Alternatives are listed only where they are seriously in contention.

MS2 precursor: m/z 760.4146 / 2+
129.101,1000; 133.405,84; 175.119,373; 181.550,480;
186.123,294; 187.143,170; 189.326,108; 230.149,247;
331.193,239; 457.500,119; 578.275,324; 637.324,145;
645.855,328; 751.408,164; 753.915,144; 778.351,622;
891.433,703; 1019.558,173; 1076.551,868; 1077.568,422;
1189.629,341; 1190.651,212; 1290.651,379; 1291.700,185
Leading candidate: TKTLGKIAEKC[Carbamidomethyl]DR - confident
PTMs: carbamidomethylation on C11; Chemical formula: C63H114N20O21S; Theoretical neutral mass: 1518.8188 Da; Mass error: -2.7 ppm; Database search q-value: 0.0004; Order not shown by the fragments: T1-K2, G5-K6, A8-E9, K10-D12
Peaks accounted for:
129.101,1000 [unknown]; 133.405,84 [unknown]; 175.119,373 [y1]; 181.550,480 [unknown];
186.123,294 [internal GK]; 187.143,170 [unknown]; 189.326,108 [unknown]; 230.149,247 [b2];
331.193,239 [b3]; 457.500,119 [unknown]; 578.275,324 [y4]; 637.324,145 [y11-17^2+];
645.855,328 [y11^2+]; 751.408,164 [precursor-18^2+]; 753.915,144 [unknown]; 778.351,622 [y6];
891.433,703 [y7]; 1019.558,173 [unknown]; 1076.551,868 [y9]; 1077.568,422 [unknown];
1189.629,341 [y10]; 1190.651,212 [unknown]; 1290.651,379 [unknown]; 1291.700,185 [unknown]

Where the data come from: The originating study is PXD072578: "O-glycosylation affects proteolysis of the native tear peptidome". The sample was sourced from Homo sapiens. Recorded for this sample: material: tear fluid; extract: endogenous peptides (10 kDa filtrate). Proteolytic digestion was not part of the sample preparation. Spectra from Orbitrap Eclipse, fragmentation method HCD.